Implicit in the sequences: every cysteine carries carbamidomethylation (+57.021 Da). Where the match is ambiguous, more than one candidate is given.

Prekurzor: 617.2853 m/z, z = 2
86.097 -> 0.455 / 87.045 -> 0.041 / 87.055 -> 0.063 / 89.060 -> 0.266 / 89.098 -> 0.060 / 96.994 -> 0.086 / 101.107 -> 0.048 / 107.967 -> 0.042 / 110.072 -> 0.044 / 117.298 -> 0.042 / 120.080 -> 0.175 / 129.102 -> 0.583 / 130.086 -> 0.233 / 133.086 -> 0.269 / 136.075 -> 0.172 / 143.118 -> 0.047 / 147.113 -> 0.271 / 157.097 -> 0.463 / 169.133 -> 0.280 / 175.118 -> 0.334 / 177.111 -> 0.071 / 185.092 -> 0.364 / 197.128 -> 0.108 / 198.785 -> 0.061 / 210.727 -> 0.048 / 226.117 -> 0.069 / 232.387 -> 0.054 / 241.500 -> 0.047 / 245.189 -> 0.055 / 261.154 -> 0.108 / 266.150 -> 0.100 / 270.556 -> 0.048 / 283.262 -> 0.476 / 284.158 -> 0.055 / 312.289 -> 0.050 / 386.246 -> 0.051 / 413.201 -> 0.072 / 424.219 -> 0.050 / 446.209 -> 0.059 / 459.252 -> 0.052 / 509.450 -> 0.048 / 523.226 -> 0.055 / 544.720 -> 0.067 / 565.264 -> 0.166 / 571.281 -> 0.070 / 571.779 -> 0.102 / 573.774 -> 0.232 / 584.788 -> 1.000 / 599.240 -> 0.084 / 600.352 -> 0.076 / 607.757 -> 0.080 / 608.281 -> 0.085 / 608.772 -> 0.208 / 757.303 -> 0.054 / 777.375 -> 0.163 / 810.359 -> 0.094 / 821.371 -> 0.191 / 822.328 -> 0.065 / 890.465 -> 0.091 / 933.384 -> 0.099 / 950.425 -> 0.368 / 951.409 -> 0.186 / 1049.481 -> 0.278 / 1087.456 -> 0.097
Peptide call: SPVEFVEYNK with a sodium ion in place of a proton (+21.982 Da) (unlocalised), probability 90%
Observed mass: 1232.556 Da
Peak labels:
87.055	imm(N)
101.107	imm(K)
120.080	imm(F)
129.102	y(1)-H2O
130.086	y(1)-NH3
136.075	imm(Y)
147.113	y(1)
157.097	a(2)
185.092	b(2)
261.154	y(2)
266.150	b(3)-H2O
284.158	b(3)
413.201	b(4)
424.219	y(3)
565.264	y(9)-NH3++
573.774	y(9)++
608.281	precursor-H2O++
608.772	precursor-NH3++
810.359	b(7)
821.371	y(6)
933.384	y(7)-NH3
950.425	y(7)
1049.481	y(8)
1087.456	b(9)

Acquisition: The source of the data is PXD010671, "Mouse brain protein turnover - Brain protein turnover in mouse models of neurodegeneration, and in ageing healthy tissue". Derived from Mus musculus. Conditions of this sample: medium: heavy lysine (13C6-lysine) diet. Proteolytic enzyme: trypsin. MS/MS on Q Exactive, fragmentation by HCD.